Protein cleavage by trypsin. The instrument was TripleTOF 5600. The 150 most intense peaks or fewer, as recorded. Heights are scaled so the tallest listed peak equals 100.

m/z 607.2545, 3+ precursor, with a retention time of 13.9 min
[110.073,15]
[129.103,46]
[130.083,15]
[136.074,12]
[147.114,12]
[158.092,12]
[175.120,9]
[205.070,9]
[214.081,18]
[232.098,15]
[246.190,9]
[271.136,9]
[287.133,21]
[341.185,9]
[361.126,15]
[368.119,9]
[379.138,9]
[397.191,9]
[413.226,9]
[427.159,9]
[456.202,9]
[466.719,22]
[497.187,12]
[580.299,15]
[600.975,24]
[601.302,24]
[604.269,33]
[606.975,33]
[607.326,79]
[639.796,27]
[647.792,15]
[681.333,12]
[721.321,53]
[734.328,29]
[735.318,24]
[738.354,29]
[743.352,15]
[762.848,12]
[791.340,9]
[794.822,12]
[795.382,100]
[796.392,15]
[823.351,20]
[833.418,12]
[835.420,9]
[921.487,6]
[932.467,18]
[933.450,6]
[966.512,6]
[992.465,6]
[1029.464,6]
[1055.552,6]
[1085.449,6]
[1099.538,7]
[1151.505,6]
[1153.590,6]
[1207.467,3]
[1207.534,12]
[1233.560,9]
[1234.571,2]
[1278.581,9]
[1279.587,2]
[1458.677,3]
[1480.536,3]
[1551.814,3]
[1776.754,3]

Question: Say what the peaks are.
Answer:
- imm H, 110.07
- imm Y, 136.07
- y1-17, 158.09
- y1, 175.12
- b3-18, 214.08
- b3, 232.10
- b4-18, 361.13
- b4, 379.14
- y10^2+, 466.72
- y13^2+, 604.27
- y14^2+, 639.80
- y7, 681.33
- y15^2+, 721.32
- y8, 738.35
- y16^2+, 794.82
- y9, 795.38
- y9 isotope, 796.39
- y17^2+, 823.35
- y13, 1207.53
- y14, 1278.58
- y14 isotope, 1279.59

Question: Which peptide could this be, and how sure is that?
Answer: SSGM(+15.99)YAGSMHGGAGGYGTR
Chance of being right: 99%

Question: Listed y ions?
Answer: y1, y7, y8, y9, y10, y13, y14, y15, y16 and y17.

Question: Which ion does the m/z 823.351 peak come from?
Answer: Ion: y17^2+. m/z: 823.351. Corresponds to the last 17 residues (GMYAGSMHGGAGGYGTR), charge 2+.

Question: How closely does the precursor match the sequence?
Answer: Calculated m/z 607.2544 implies an error of +0.2 ppm.